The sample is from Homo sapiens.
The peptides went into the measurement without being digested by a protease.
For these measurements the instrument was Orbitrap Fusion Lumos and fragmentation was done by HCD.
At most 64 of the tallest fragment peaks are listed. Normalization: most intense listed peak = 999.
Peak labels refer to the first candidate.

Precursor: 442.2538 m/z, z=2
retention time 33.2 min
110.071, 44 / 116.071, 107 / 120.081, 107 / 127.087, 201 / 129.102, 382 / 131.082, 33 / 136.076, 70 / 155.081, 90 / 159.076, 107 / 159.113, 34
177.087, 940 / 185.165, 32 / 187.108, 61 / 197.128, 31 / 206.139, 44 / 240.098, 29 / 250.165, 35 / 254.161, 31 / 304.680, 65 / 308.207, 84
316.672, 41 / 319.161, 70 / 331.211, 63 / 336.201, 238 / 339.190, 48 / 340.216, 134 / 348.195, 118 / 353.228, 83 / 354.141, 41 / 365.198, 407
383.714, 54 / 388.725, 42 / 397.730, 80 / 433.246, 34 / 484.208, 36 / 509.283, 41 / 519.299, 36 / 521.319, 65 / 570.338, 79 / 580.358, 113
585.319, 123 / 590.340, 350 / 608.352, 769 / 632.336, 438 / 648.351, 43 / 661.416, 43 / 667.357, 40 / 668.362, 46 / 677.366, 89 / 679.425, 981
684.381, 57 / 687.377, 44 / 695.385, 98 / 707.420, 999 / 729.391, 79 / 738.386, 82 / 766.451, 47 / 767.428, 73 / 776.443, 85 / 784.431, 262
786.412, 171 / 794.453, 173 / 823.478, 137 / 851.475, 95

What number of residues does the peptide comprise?
Number of residues: 9.

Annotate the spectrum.
- 177.087: y2
- 687.377: y7
- 784.431: y8
- 197.128: b2
- 353.228: b3
- 521.319: b5
- 608.352: b6
- 304.680: b6(2+)
- 707.420: b7
- 794.453: b8
- 397.730: b8(2+)
- 159.076: y2-18
- 383.714: y8-18(2+)
- 336.201: b3-17
- 590.340: b6-18
- 776.443: b8-18
- 388.725: b8-18(2+)
- 580.358: a6
- 679.425: a7
- 433.246: parent-18(2+)
- 159.113: int SV-28
- 187.108: int SV
- 254.161: int PR
- 509.283: int PRPAS

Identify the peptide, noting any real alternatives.
  VPRPASVSA (firm, 99%)

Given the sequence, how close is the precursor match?
The computed m/z is 442.2534; the error is therefore +0.8 ppm.

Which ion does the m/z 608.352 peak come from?
m/z 608.352 = b6; the first 6 residues (VPRPAS), charge 1+.

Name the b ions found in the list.
b2, b3, b5, b6, b7 and b8.

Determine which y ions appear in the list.
y2, y7 and y8.